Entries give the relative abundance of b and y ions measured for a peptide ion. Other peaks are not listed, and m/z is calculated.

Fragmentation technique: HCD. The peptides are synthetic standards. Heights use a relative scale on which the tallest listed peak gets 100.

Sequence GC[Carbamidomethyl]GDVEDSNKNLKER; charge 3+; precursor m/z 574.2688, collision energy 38
175.1190(46) <y1>
218.0594(46) <b2>
304.1616(29) <y2>
390.1078(6) <b4>
394.2429(11) <y6^2>
451.2643(7) <y7^2>
494.7803(24) <y8^2>
552.2938(36) <y9^2>
616.8151(53) <y10^2>
659.3835(100) <y5>
666.3493(50) <y11^2>
723.8628(24) <y12^2>
752.3735(79) <y13^2>
787.4785(36) <y6>
901.5214(27) <y7>
988.5534(51) <y8>
1103.5803(55) <y9>
1232.6229(38) <y10>

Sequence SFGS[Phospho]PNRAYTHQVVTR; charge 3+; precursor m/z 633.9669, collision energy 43
175.1190(100) <y1>
235.1077(17) <b2>
276.1666(10) <y2>
370.2141(13) <y6^2>
375.2350(35) <y3>
474.3035(46) <y4>
602.3621(67) <y5>
721.3866(20) <y12^2>
739.4210(27) <y6>
840.4686(11) <y7>
1003.5320(7) <y8>
1074.5691(8) <y9>

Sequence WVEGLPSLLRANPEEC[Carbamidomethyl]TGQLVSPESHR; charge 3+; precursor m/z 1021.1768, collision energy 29
175.1190(24) <y1>
286.1550(32) <b2>
312.1779(3) <y2>
399.2099(16) <y3>
415.1976(11) <b3>
472.2191(22) <b4>
585.3031(19) <b5>
625.3052(27) <y5>
712.3373(51) <y6>
811.4057(41) <y7>
863.3967(5) <y15^2>
924.4897(22) <y8>
1033.9873(3) <y18^2>
1052.5483(11) <y9>
1069.5204(3) <b19^2>
1090.5293(8) <y19^2>
1109.5698(16) <y10>
1190.5873(3) <y21^2>
1210.6174(8) <y11>
1239.1138(100) <y22^2>
1295.6558(5) <y23^2>
1324.1665(14) <y24^2>
1336.7372(11) <b12>
1370.6481(8) <y12>
1388.6877(27) <y25^2>
1438.2219(3) <y26^2>
1499.6907(8) <y13>
1725.7861(3) <y15>

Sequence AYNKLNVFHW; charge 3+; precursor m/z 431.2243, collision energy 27
205.0972(16) <y1>
235.1077(11) <b2>
342.1561(23) <y2>
472.2610(28) <y7^2>
477.2456(10) <b4>
489.2245(19) <y3>
529.2825(100) <y8^2>
588.2929(12) <y4>
590.3297(3) <b5>
610.8142(59) <y9^2>
702.3358(32) <y5>
704.3726(5) <b6>
815.4199(51) <y6>
943.5148(10) <y7>
950.5094(2) <b8>

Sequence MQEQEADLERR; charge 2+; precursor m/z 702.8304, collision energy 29
175.1190(40) <y1>
260.1064(38) <b2>
331.2201(66) <y2>
389.1489(19) <b3>
508.7596(49) <y8^2>
517.2075(9) <b4>
573.3467(100) <y4>
637.3102(8) <y10^2>
646.2501(22) <b5>
688.3737(6) <y5>
759.4108(22) <y6>
832.3141(33) <b7>
1074.4408(9) <b9>
1145.5546(10) <y9>
1230.5419(21) <b10>

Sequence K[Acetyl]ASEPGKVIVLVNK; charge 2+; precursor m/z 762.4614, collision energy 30
147.1128(28) <y1>
242.1499(88) <b2>
261.1557(84) <y2>
329.1819(40) <b3>
360.2242(34) <y3>
458.2245(27) <b4>
473.3082(28) <y4>
526.3110(16) <b10^2>
533.8528(26) <y10^2>
572.3766(19) <y5>
582.8530(9) <b11^2>
641.8901(8) <y12^2>
677.4086(9) <y13^2>
685.4607(7) <y6>
784.5291(6) <y7>
839.4622(8) <b8>
952.5462(17) <b9>
969.6455(6) <y9>
1051.6146(31) <b10>
1066.6982(100) <y10>
1164.6987(24) <b11>
1263.7671(23) <b12>
1282.7729(26) <y12>

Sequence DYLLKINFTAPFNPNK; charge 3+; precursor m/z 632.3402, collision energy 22
279.0975(21) <b2>
358.2085(5) <y3>
358.6899(66) <y6^2>
392.1816(13) <b3>
394.2085(12) <y7^2>
444.7323(2) <y8^2>
472.2514(3) <y4>
504.2816(5) <b8^2>
505.2657(5) <b4>
554.8055(12) <b9^2>
590.3240(5) <b10^2>
619.3198(5) <y5>
631.8300(11) <y11^2>
633.3607(2) <b5>
695.8775(8) <y12^2>
716.3726(100) <y6>
746.4447(2) <b6>
752.4196(26) <y13^2>
787.4097(27) <y7>
808.9616(50) <y14^2>
860.4876(8) <b7>
888.4574(9) <y8>
1007.5560(7) <b8>
1035.5258(1) <y9>
1108.6038(4) <b9>
1179.6409(12) <b10>

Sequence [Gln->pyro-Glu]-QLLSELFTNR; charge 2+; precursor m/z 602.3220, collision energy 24
175.1190(4) <y1>
225.1234(1) <b2>
289.1619(13) <y2>
338.2074(34) <b3>
390.2096(58) <y3>
425.2395(20) <b4>
433.7220(11) <y7^2>
490.2640(16) <y8^2>
537.2780(100) <y4>
554.2820(33) <b5>
650.3621(73) <y5>
667.3661(30) <b6>
779.4046(31) <y6>
814.4345(8) <b7>
866.4366(41) <y7>
915.4822(2) <b8>
979.5208(1) <y8>

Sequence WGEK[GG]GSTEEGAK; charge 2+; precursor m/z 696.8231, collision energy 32
147.1128(15) <y1>
218.1499(5) <y2>
244.1080(11) <b2>
275.1714(23) <y3>
373.1506(8) <b3>
404.2140(16) <y4>
510.7515(9) <y9^2>
533.2566(7) <y5>
575.2728(9) <y10^2>
603.7835(14) <y11^2>
615.2885(12) <b4>
634.3043(12) <y6>
672.3100(2) <b5>
721.3363(17) <y7>
759.3420(3) <b6>
778.3577(100) <y8>
989.4323(3) <b8>
1020.4956(19) <y9>
1118.4749(3) <b9>
1149.5382(10) <y10>
1206.5597(33) <y11>
1246.5334(4) <b11>

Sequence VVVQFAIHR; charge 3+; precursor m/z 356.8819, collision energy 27
156.5926(1) <y2^2>
175.1190(27) <y1>
199.1441(25) <b2>
213.1346(2) <y3^2>
248.6532(2) <y4^2>
312.1779(20) <y2>
322.1874(6) <y5^2>
386.2166(8) <y6^2>
425.2619(19) <y3>
426.2711(6) <b4>
435.7509(13) <y7^2>
485.2851(5) <y8^2>
496.2990(36) <y4>
573.3395(1) <b5>
643.3674(100) <y5>
644.3766(33) <b6>
771.4260(33) <y6>
870.4944(3) <y7>